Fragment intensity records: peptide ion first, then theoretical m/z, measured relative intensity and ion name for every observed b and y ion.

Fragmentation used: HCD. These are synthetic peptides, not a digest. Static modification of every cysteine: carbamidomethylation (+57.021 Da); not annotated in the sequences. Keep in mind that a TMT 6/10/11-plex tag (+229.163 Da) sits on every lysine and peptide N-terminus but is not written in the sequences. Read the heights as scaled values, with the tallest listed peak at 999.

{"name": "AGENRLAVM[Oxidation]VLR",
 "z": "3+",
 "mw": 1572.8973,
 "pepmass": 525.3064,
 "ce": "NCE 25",
 "moz": [175.119, 288.203, 301.207, 317.191, 358.229, 379.211, 387.271, 435.753, 471.272, 487.271, 520.806, 534.307, 544.324, 594.324, 633.375, 637.356, 643.858, 700.400, 704.412, 817.496],
 "height": [250, 10, 30, 20, 20, 220, 10, 20, 40, 619, 60, 30, 999, 110, 50, 30, 210, 340, 70, 100],
 "label": ["y1", "y2", "b1", "y5^2", "b2", "b5^2", "y3", "b6^2", "b7^2", "b3", "b8^2", "y4", "y9^2", "b9^2", "y5", "y11^2", "b10^2", "b11^2", "y6", "y7"]}

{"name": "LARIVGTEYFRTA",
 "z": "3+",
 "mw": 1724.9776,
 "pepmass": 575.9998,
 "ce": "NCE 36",
 "moz": [191.103, 285.700, 342.242, 343.254, 347.204, 391.776, 414.291, 420.287, 470.811, 494.272, 535.332, 616.864, 657.336, 690.398, 692.373, 887.426, 944.447, 1043.516, 1156.600],
 "height": [230, 440, 70, 150, 80, 110, 130, 130, 130, 210, 999, 769, 470, 360, 90, 130, 599, 220, 140],
 "label": ["y2", "b3^2", "b4^2", "b1", "y3", "b5^2", "b2", "b6^2", "b7^2", "y4", "b8^2", "b9^2", "y5", "b10^2", "y12^2", "y7", "y8", "y9", "y10"]}

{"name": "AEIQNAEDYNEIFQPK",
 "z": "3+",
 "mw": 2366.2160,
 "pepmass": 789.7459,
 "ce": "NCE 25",
 "moz": [237.168, 301.197, 376.276, 430.250, 473.328, 543.334, 601.387, 671.393, 748.456, 785.435, 856.473, 861.540, 985.515, 990.582, 1100.542, 1104.625, 1263.605, 1377.648, 1382.715, 1506.691, 1619.775, 1766.844],
 "height": [20, 10, 100, 20, 999, 60, 150, 100, 410, 80, 110, 100, 120, 30, 160, 30, 110, 30, 10, 80, 20, 10],
 "label": ["y2^2", "y3^2", "y1", "b2", "y2", "b3", "y3", "b4", "y4", "b5", "b6", "y5", "b7", "y6", "b8", "y7", "b9", "b10", "y9", "b11", "b12", "b13"]}

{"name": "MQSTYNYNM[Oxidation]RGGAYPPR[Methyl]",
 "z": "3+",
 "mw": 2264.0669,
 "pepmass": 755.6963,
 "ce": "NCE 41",
 "moz": [189.135, 286.187, 337.685, 361.211, 383.240, 444.246, 489.269, 546.303, 576.301, 617.341, 674.362, 677.349, 731.383, 840.412, 860.393, 954.455, 1117.519, 1231.562],
 "height": [999, 150, 90, 589, 689, 360, 549, 170, 320, 100, 210, 729, 509, 340, 110, 629, 140, 130],
 "label": ["y1", "y2", "y6^2", "b1", "y3", "y8^2", "b2", "y4", "b3", "y5", "y6", "b4", "y7", "b5", "b13^2", "b6", "b7", "b8"]}

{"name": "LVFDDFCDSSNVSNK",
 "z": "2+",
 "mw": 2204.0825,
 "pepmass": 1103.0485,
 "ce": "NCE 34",
 "moz": [343.254, 376.276, 442.323, 490.319, 577.351, 589.391, 676.419, 704.418, 790.462, 819.445, 877.494, 931.925, 964.526, 966.513, 1079.553, 1126.544, 1239.584, 1241.571, 1328.603, 1386.652, 1415.635, 1501.679, 1529.678, 1616.706, 1628.746, 1715.778, 1763.774, 1829.821, 1862.843],
 "height": [999, 460, 829, 270, 749, 290, 180, 789, 150, 849, 150, 20, 659, 180, 160, 80, 190, 430, 60, 320, 30, 250, 100, 80, 70, 30, 100, 30, 50],
 "label": ["b1", "y1", "b2", "y2", "y3", "b3", "y4", "b4", "y5", "b5", "y6", "y14^2", "y7", "b6", "y8", "b7", "y9", "b8", "b9", "y10", "b10", "y11", "b11", "y12", "b12", "b13", "y13", "b14", "y14"]}

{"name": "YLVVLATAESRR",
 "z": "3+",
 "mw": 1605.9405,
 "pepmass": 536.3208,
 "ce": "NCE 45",
 "moz": [175.119, 209.630, 274.151, 309.670, 360.193, 393.234, 395.712, 418.252, 452.254, 501.788, 506.318, 547.295, 551.322, 605.386, 607.864, 618.332, 704.454, 719.379, 790.417, 817.539, 888.576, 903.501, 1002.569],
 "height": [460, 100, 10, 30, 30, 519, 30, 50, 30, 20, 949, 20, 10, 999, 10, 40, 460, 40, 60, 80, 20, 30, 20],
 "label": ["y1", "y3^2", "y4^2", "y5^2", "y6^2", "b1", "y7^2", "y3", "y8^2", "y9^2", "b2", "y4", "y10^2", "b3", "y11^2", "y5", "b4", "y6", "y7", "b5", "b6", "y8", "y9"]}

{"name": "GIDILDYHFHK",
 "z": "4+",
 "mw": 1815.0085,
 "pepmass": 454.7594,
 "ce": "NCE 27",
 "moz": [257.171, 287.192, 320.847, 330.705, 359.189, 376.276, 396.884, 399.235, 400.276, 434.578, 480.766, 513.335, 515.303, 538.280, 594.822, 628.387, 651.364, 660.403],
 "height": [20, 20, 40, 40, 30, 120, 170, 240, 130, 20, 360, 200, 909, 999, 559, 360, 30, 90],
 "label": ["y2^2", "b1", "y5^3", "y3^2", "y6^3", "y1", "y7^3", "y4^2", "b2", "y8^3", "y5^2", "y2", "b3", "y6^2", "y7^2", "b4", "y8^2", "y3"]}

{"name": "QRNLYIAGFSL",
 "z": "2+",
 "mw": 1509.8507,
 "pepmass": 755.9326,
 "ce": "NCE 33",
 "moz": [132.102, 219.134, 358.229, 366.202, 423.224, 452.764, 494.261, 509.306, 514.330, 544.824, 573.335, 607.345, 628.373, 646.869, 690.385, 741.457, 904.520, 1017.604, 1088.641, 1145.663, 1153.636, 1292.731, 1379.763],
 "height": [70, 450, 30, 60, 20, 300, 50, 380, 30, 460, 999, 20, 30, 849, 679, 50, 110, 130, 120, 180, 20, 70, 10],
 "label": ["y1", "y2", "b1", "y3", "y4", "b5^2", "y5", "b6^2", "b2", "b7^2", "b8^2", "y6", "b3", "b9^2", "b10^2", "b4", "b5", "b6", "b7", "b8", "y10", "b9", "b10"]}

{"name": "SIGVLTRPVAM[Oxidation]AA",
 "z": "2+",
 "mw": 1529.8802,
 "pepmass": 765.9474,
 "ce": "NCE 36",
 "moz": [161.092, 308.127, 317.202, 430.286, 478.808, 487.308, 527.335, 575.286, 576.869, 586.376, 612.387, 685.905, 699.460, 721.424, 800.508, 832.435, 945.519, 956.609, 1101.609, 1214.693],
 "height": [100, 100, 999, 559, 509, 340, 70, 120, 150, 659, 280, 190, 539, 190, 220, 70, 90, 70, 180, 100],
 "label": ["y2", "y3", "b1", "b2", "b7^2", "b3", "b8^2", "y6", "b9^2", "b4", "b10^2", "b11^2", "b5", "b12^2", "b6", "y8", "y9", "b7", "y11", "y12"]}

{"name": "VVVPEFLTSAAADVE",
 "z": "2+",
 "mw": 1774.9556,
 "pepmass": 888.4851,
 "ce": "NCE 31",
 "moz": [148.060, 247.129, 329.239, 362.156, 428.307, 433.193, 504.230, 527.375, 753.471, 900.539, 1013.623, 1114.671, 1201.703, 1272.740, 1343.777, 1529.841],
 "height": [94, 226, 75, 19, 207, 38, 38, 999, 603, 980, 509, 188, 75, 75, 75, 38],
 "label": ["y1", "y2", "b1", "y3", "b2", "y4", "y5", "b3", "b5", "b6", "b7", "b8", "b9", "b10", "b11", "b13"]}

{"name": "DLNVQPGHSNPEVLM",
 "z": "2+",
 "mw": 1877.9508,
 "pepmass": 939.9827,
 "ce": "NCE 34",
 "moz": [150.058, 263.142, 345.197, 362.211, 458.281, 545.796, 572.324, 588.306, 589.312, 646.333, 671.393, 694.860, 759.381, 799.451, 808.915, 865.457, 896.504, 953.525, 1080.514, 1090.584, 1177.616, 1291.659],
 "height": [20, 50, 320, 10, 170, 340, 579, 70, 270, 380, 460, 100, 300, 999, 110, 30, 20, 200, 30, 50, 30, 50],
 "label": ["y1", "y2", "b1", "y3", "b2", "b8^2", "b3", "y5", "b9^2", "b10^2", "b4", "b11^2", "b12^2", "b5", "b13^2", "b14^2", "b6", "b7", "y10", "b8", "b9", "b10"]}

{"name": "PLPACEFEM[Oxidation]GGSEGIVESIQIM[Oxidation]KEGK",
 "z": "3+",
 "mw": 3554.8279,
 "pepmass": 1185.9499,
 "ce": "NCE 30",
 "moz": [376.276, 433.297, 440.307, 533.820, 562.340, 590.362, 608.397, 654.391, 710.934, 754.450, 818.971, 868.505, 897.470, 919.598, 953.558, 1044.539, 1066.633, 1173.581, 1179.717, 1256.656, 1307.776, 1320.617, 1507.892, 1558.771, 1636.934],
 "height": [222, 333, 999, 111, 166, 55, 111, 166, 55, 222, 111, 111, 222, 55, 111, 111, 111, 333, 111, 111, 222, 166, 111, 111, 166],
 "label": ["y1", "y2", "b2", "y5^2", "y3", "y6^2", "b4", "y7^2", "y8^2", "y9^2", "y10^2", "y11^2", "b6", "y4", "y13^2", "b7", "y5", "b8", "y6", "y19^2", "y7", "b9", "y9", "y24^2", "y10"]}